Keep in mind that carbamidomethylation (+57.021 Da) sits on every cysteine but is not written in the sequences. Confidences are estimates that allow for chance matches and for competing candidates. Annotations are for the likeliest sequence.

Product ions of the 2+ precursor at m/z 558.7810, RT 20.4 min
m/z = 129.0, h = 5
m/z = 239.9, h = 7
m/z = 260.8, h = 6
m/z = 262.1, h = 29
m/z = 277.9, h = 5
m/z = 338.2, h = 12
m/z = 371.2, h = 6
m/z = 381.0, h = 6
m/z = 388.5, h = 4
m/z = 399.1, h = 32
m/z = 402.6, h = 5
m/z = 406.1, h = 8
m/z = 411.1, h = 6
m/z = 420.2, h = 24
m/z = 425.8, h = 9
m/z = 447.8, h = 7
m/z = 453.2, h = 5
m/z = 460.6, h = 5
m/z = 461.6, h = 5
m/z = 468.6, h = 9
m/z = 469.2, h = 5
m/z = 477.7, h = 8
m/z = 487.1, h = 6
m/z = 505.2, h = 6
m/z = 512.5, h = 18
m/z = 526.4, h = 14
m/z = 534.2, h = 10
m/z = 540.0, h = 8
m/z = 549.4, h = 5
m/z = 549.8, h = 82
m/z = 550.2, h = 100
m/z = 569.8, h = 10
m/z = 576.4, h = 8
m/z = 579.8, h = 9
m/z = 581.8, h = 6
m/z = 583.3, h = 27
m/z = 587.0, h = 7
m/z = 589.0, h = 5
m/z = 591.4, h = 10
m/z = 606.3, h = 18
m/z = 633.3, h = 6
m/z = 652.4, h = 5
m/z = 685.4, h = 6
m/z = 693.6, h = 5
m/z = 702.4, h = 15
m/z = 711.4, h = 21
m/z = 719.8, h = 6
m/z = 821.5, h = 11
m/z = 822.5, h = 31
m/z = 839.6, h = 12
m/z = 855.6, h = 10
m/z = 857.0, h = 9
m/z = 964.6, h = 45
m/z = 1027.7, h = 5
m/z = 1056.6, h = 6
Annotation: 550.2 [precursor-H2O²⁺], 399.1 [y3], 262.1 [y2], 583.3 [y5], 420.2 [y7²⁺], 711.4 [y6], 512.5 [y4], 839.6 [y7], 821.5 [y7-H2O], 855.6 [b7], 534.2 [b4], 477.7 [y8²⁺], 406.1 [b3], 277.9 [b2]
Call: YNQQAIHSR (confidence 99%)
Mods: none
Elemental formula: C47H73N17O15
Error: +0.2 ppm
Intensity explained: 42%
Cleavages seen: 7 of 8
Source protein: Tetratricopeptide repeat-containing protein (dnm_073400, A0A975BTA0)
Residues: 81-89
Organism: Desulfonema magnum
Measured neutral mass: 1115.547 Da
Residues whose order the peaks leave open: S8-R9

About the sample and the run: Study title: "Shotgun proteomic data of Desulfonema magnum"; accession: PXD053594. Sampled organism(s): Desulfonema magnum str. Montpellier. The sample: material: cells; medium: succinate; extract: whole-cell lysate, in-solution tryptic digest (shotgun). For digestion, trypsin was used. These spectra were measured on Bruker Daltonics amaZon series. Fragments were measured at unit resolution, so match them within 0.5 m/z.